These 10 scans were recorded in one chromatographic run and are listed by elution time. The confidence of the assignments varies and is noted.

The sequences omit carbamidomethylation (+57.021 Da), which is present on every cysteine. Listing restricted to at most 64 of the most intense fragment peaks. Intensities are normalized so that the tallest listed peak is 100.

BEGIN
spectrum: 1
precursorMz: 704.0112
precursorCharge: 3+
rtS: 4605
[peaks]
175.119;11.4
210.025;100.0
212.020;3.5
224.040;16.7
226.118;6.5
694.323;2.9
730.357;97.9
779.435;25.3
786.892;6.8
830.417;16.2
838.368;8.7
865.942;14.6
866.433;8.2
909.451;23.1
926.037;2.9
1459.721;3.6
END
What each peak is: [(175.12, "y1"), (1459.72, "y13"), (730.36, "y13^2"), (786.89, "y14^2"), (830.42, "y15^2"), (865.94, "y16^2"), (909.45, "y17^2"), (226.12, "int. PQ")]
Matches:
1) AGYSASLPQSTKDDQSAVQR as its M+1 isotope (strong)
Formula: C87H141N27O34
Protein's organism: Pseudomonas putida

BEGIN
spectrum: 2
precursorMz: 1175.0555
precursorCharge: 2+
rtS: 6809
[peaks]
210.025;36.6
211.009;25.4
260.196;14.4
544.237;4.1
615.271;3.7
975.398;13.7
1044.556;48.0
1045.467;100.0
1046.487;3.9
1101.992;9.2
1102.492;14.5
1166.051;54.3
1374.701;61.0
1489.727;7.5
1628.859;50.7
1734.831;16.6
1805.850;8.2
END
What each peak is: [(260.20, "y2"), (1374.70, "y11"), (1489.73, "y12"), (1734.83, "y15"), (1805.85, "y16"), (544.24, "b6"), (615.27, "b7"), (975.40, "b11"), (1045.47, "b20^2"), (1101.99, "b21^2"), (1166.05, "p-H2O^2"), (1102.49, "b21^2 M+1")]
Matches:
1) GSDANVAGTSN[Deamidated]GKEWERDVDIK (strong)
Formula: C97H153N29O39
Precursor mass error: +3.6 ppm
Protein's organism: Pseudomonas putida

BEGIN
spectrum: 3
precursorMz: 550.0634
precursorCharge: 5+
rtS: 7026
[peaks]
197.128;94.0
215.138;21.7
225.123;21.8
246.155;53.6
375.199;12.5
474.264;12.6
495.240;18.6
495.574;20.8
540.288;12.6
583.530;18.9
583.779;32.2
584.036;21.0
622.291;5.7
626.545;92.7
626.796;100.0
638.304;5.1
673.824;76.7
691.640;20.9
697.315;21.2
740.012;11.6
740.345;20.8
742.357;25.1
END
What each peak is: [(246.16, "y2"), (375.20, "y3"), (474.26, "y4"), (638.30, "y11^2"), (673.82, "y12^2"), (742.36, "y13^2"), (495.24, "y13^3"), (697.32, "y18^3"), (740.01, "y19^3"), (225.12, "b2-H2O"), (215.14, "a2"), (495.57, "y13^3 M+1"), (740.35, "y19^3 M+1")]
Matches:
1) ELGDLKENAEYHAAREEQGMVEAR as its M+1 isotope (strong)
Formula: C114H181N35O42S
Protein's organism: Pseudomonas putida

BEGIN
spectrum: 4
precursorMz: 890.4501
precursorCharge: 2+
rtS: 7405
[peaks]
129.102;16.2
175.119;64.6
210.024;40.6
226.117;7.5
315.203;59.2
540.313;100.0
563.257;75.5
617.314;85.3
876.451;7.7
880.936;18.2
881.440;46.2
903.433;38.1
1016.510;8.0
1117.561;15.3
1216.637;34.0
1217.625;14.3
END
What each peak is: [(175.12, "y1"), (903.43, "y8"), (1117.56, "y10"), (1216.64, "y11"), (563.26, "b4"), (876.45, "b7"), (880.94, "p-H2O^2"), (881.44, "p-NH3^2")]
Matches:
1) YRQDVLTPSMNELGR as its M+1 isotope (strong)
Formula: C75H123N23O25S
Protein's organism: Pseudomonas putida

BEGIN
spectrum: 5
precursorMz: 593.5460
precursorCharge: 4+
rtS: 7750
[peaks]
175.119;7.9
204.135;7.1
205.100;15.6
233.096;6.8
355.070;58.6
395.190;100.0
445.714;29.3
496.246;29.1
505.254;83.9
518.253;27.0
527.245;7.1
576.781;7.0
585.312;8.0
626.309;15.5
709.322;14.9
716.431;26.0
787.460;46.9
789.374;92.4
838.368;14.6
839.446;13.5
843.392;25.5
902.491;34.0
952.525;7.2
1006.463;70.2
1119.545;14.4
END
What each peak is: [(175.12, "y1"), (789.37, "y7"), (395.19, "y7^2"), (445.71, "y8^2"), (527.25, "y9^2"), (576.78, "y10^2"), (626.31, "y11^2"), (843.39, "b8"), (1006.46, "b9"), (1119.55, "b10")]
Matches:
1) GVYHLTGDYIVVYTPGHGHER as its M+1 isotope (strong)
Formula: C108H156N30O31
Protein's organism: Pseudomonas putida

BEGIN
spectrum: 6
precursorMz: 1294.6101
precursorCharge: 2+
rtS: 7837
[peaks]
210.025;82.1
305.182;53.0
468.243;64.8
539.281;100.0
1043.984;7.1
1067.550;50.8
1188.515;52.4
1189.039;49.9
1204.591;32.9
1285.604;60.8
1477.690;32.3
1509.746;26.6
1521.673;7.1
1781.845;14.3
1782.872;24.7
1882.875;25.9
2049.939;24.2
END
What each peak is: [(305.18, "y3"), (468.24, "y4"), (539.28, "y5"), (1067.55, "y10"), (1204.59, "y11"), (1509.75, "y14"), (1781.85, "y17"), (1882.88, "y18"), (1043.98, "y20^2"), (1188.52, "y22^2"), (1521.67, "b14"), (2049.94, "b19"), (1285.60, "p-H2O^2")]
Matches:
1) VICQ[Deamidated]GFTGSQGTFHSEQAIAYGTK (strong)
Formula: C113H170N30O38S
Precursor mass error: +1.7 ppm
Protein's organism: Pseudomonas putida

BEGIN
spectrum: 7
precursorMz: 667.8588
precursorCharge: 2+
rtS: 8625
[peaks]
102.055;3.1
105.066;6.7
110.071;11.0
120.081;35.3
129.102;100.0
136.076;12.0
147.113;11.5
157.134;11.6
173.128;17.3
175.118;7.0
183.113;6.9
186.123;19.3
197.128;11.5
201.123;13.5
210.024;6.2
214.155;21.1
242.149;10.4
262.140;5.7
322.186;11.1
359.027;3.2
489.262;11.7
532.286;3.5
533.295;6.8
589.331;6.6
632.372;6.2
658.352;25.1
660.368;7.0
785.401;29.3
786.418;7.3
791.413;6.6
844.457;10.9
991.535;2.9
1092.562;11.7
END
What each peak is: [(147.11, "y1"), (262.14, "y2"), (489.26, "y4"), (844.46, "y7"), (991.54, "y8"), (1092.56, "y9"), (242.15, "b2"), (129.10, "y1-H2O"), (214.16, "a2"), (658.35, "p-H2O^2"), (120.08, "imm. F")]
Matches:
1) QLTFNQINLDK as its M+1 isotope (very strong)
Formula: C59H96N16O19
Protein's organism: Pseudomonas putida

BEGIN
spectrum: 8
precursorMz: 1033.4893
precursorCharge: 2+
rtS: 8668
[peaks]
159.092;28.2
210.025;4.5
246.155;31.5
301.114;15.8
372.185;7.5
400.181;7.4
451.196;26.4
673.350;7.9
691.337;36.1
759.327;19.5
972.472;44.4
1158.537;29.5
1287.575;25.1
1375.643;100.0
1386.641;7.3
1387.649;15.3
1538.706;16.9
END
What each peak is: [(972.47, "y8"), (1158.54, "y10"), (1287.58, "y11"), (1386.64, "y12"), (451.20, "b3"), (159.09, "imm. W"), (1387.65, "y12 M+1")]
Matches:
1) TYWVQVEGEPSDEQLQR as its M+2 isotope (weak)
2) TYWVQVEGEPSDEQIQR as its M+2 isotope (weak)
Looks chimeric with: DQGVKYPTGFTIPGDEDAR/2 at m/z 1033.49, with y2 246.16, b3 301.11, b4 400.18, b6 691.34, y7 759.33, y13 1375.64, y14 1538.71

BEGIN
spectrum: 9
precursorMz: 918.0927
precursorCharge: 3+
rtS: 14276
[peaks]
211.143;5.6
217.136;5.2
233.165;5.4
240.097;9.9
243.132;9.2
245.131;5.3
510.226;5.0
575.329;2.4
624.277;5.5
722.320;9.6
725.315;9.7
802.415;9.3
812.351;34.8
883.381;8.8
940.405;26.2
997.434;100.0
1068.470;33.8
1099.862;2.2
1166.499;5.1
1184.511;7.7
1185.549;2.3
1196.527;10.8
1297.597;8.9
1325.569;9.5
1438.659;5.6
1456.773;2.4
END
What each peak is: [(510.23, "y4"), (624.28, "y5"), (725.32, "y6"), (812.35, "y7"), (883.38, "y8"), (940.41, "y9"), (997.43, "y10"), (1068.47, "y11"), (1196.53, "y12"), (1325.57, "y13"), (1438.66, "y14"), (245.13, "b2"), (722.32, "b6"), (217.14, "a2"), (243.13, "int. IE")]
Matches:
1) LMYEANPM[Oxidation]SFIIEQAGGASTNGYDR as its M+1 isotope (strong)
Formula: C118H179N31O41S2
Protein's organism: Pseudomonas putida

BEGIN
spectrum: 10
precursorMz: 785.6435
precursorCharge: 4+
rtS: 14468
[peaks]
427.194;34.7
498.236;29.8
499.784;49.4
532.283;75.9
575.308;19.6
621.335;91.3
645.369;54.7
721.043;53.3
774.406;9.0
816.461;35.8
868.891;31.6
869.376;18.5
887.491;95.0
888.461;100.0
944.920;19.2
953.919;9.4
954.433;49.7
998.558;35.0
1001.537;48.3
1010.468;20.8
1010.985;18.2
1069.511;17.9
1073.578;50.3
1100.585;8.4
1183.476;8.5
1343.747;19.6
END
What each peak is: [(532.28, "y5"), (645.37, "y6"), (774.41, "y7"), (888.46, "y8"), (1001.54, "y9"), (1100.59, "y10"), (1183.48, "b9"), (868.89, "b16^2"), (953.92, "b18-H2O^2"), (1010.47, "b19-H2O^2")]
Matches:
1) YWIAEHHDMPGIGSAATSLVINEIANATR as its M+2 isotope (strong)
Formula: C138H213N39O43S
Protein's organism: Pseudomonas putida

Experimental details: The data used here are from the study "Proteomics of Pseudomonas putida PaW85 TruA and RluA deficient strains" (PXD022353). Source organism: Pseudomonas putida KT2440. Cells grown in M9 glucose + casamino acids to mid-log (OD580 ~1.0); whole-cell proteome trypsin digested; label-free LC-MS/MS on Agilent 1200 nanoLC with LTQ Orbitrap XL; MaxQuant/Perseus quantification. The sample: strain: PaW85 (KT2440 isogenic); material: whole cells; genotype: truA deletion; medium: M9 glucose + casamino acids; time: mid-log phase. Proteins were proteolysed with trypsin. Measured on LTQ Orbitrap XL.